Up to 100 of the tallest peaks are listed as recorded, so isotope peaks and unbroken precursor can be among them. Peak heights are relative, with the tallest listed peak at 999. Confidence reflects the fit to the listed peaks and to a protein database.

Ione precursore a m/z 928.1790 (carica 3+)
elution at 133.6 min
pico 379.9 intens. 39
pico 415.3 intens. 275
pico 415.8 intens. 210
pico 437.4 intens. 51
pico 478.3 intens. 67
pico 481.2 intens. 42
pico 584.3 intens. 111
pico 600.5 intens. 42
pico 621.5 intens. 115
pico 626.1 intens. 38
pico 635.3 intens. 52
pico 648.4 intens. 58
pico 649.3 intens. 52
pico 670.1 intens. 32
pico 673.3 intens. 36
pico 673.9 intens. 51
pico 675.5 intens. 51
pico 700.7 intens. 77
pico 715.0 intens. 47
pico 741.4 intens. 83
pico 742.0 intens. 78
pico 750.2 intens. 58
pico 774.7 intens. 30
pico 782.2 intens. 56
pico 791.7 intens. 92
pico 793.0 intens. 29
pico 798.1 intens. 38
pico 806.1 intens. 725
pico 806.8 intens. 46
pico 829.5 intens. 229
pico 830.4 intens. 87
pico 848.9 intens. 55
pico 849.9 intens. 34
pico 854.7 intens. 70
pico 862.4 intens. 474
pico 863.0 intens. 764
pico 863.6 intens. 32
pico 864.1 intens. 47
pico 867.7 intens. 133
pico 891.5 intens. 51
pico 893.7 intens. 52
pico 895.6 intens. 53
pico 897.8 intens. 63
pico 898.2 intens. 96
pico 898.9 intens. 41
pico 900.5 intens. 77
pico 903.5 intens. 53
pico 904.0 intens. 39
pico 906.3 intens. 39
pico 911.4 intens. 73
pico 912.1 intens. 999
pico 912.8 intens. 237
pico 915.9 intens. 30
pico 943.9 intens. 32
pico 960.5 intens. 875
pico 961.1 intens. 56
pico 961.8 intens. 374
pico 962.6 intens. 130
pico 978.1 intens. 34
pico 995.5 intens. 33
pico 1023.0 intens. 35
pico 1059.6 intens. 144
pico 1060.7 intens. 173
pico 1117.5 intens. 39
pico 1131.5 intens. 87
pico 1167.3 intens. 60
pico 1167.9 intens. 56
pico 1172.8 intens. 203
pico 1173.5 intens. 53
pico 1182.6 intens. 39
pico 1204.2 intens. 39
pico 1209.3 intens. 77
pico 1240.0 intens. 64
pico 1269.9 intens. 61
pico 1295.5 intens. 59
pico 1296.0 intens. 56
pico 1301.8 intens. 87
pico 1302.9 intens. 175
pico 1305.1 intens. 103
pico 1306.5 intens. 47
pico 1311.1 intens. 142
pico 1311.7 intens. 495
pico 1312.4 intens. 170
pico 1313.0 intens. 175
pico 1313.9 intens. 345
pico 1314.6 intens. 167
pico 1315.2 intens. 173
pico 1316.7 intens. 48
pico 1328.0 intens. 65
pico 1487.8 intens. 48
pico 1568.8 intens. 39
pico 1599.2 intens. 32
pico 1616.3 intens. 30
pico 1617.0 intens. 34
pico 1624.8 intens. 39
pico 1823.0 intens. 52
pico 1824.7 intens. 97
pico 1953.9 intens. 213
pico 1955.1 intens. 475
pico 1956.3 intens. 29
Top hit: [+304.2071]-GVRPDPLQQWELVPIEVFEAR [0.99]
Modified residues: a TMTpro tag on the N-terminus; Calculated mass: 2781.5138 Da; Precursor error: +0.5 ppm; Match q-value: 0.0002; Neutral mass: 2781.515 Da
Peak identities: 621.5 y5, 960.5 y8, 1059.6 y9, 1172.8 y10, 1301.8 y11, 1487.8 y12, 1953.9 y16, 829.5 b5, 415.3 b5++, 584.3 b8++, 648.4 b9++, 741.4 b10++, 806.1 b11++, 862.4 b12++, 1823.0 b13, 912.1 b13++, 1131.5 b17++, 1305.1 b20++, 830.4 b5 M+1

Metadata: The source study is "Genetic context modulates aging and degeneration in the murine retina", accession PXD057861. The sample was sourced from Mus musculus. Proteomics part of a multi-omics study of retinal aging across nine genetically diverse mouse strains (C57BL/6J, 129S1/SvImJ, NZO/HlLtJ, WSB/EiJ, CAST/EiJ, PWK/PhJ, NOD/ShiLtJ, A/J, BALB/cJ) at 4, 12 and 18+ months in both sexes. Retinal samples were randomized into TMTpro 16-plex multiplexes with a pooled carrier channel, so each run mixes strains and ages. Recorded for this sample: material: retina; mixed conditions: nine mouse strains at 4, 12 and 18 months, both sexes, plus pooled carrier channel. The protease used was trypsin. Mass spectrometer: Orbitrap Eclipse. Fragmentation method: CID. Low-resolution MS/MS; allow 0.5 m/z on fragment masses.